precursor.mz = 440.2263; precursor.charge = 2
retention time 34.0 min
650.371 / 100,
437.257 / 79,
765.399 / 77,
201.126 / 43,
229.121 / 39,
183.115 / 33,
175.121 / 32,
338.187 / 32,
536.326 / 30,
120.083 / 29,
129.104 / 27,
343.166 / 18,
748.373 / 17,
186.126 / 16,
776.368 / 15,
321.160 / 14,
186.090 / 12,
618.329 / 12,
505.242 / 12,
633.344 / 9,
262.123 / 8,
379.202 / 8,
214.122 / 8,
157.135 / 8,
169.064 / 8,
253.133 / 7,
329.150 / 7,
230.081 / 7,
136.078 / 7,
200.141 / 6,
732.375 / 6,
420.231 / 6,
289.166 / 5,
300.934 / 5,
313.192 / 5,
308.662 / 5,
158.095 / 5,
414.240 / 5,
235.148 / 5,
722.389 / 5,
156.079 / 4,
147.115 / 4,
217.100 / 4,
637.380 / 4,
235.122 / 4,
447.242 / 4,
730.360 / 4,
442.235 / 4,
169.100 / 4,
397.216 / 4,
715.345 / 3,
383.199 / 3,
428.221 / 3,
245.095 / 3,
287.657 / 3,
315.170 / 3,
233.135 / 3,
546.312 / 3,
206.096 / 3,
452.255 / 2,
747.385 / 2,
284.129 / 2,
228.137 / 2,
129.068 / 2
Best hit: FNLSENR [0.90]
PTMs: none
Calculated mass: 878.4246 Da
Error: +15.2 ppm
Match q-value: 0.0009
Protein match: M3 family oligoendopeptidase (RAK27_06750, A0AAW9JS55)
Protein positions: 136-142
Species: Carnobacterium maltaromaticum
Observed mass: 878.438 Da
Residues whose order the peaks leave open: S4-E5
Labelled peaks: 175.121 y(1) | 289.166 y(2) | 505.242 y(4) | 618.329 y(5) | 732.375 y(6) | 262.123 b(2) | 158.095 y(1)-NH3 | 715.345 y(6)-NH3 | 245.095 b(2)-NH3 | 120.083 imm F
Looks chimeric with: LDNVVYR [z=2] - 229.121 b(2) | 338.187 y(2) | 343.166 b(3) | 437.257 y(3) | 442.235 b(4) | 536.326 y(4) | 650.371 y(5) | 765.399 y(6)

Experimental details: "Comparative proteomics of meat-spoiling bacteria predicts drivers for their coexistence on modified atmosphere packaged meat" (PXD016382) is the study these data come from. Peptides were generated by digestion with trypsin. The fragmentation method was HCD, and the measurements were made on Q Exactive HF-X.